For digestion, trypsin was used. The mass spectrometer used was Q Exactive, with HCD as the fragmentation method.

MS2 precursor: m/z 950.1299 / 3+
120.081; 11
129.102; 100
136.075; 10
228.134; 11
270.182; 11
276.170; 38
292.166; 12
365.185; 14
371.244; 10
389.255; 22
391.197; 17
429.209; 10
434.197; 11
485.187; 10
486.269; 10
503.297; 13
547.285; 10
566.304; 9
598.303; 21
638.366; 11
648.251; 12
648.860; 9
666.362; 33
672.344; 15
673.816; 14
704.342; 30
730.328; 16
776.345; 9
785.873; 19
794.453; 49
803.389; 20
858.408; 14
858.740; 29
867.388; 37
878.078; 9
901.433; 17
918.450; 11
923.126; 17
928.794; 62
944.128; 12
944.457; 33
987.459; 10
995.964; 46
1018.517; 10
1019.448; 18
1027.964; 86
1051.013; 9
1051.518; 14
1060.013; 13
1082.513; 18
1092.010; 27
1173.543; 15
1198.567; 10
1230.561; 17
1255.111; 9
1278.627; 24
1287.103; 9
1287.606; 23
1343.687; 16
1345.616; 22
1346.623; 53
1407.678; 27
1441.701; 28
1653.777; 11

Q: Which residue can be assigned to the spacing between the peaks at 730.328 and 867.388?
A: For a gap of 137.060, the match is histidine (H), with residue mass 137.059.

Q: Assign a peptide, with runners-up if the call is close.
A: FKLNYKPEEEYPDLSKHNNHM[Oxidation]AK (0.99)

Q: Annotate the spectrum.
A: 129.102 y1-H2O; 1027.964 y17^2+; 928.794 parent-CH4SO^3+; 794.453 b6; 995.964 y17-CH4SO^2+; 276.170 b2; 867.388 y7; 944.457 parent-NH3^3+; 666.362 b5; 704.342 y12^2+; 858.740 y21^3+ iso1; 1441.701 b11; 1407.678 y12; 1092.010 y18^2+; 1278.627 b10; 1287.606 y21^2+ iso1; 389.255 b3; 598.303 y10^2+; 803.389 y7-CH4SO; 785.873 y13^2+; 1019.448 y17-NH3^2+; 1082.513 y9; 391.197 internal LNY; 1230.561 y20^2+; 730.328 y6; 1343.687 y12-CH4SO; 672.344 y12-CH4SO^2+; 1173.543 y19^2+; 365.185 y3; 1051.518 b17-NH3^2+; 858.408 y21^3+; 503.297 b4; 1060.013 y18-CH4SO^2+; 292.166 internal YK; 648.251 internal PEEEY; 944.128 parent-H2O^3+; 638.366 a5; 120.081 imm(F); 434.197 y7^2+; 918.450 b15-H2O^2+; 1653.777 b13; 228.134 internal LN; 371.244 b3-H2O; 136.075 imm(Y); 1198.567 y20-CH4SO^2+; 486.269 b4-NH3; 1018.517 y9-CH4SO; 485.187 internal PEEE; 1051.013 b17-H2O^2+; 1255.111 y21-CH4SO^2+; 566.304 y10-CH4SO^2+; 1287.103 y21^2+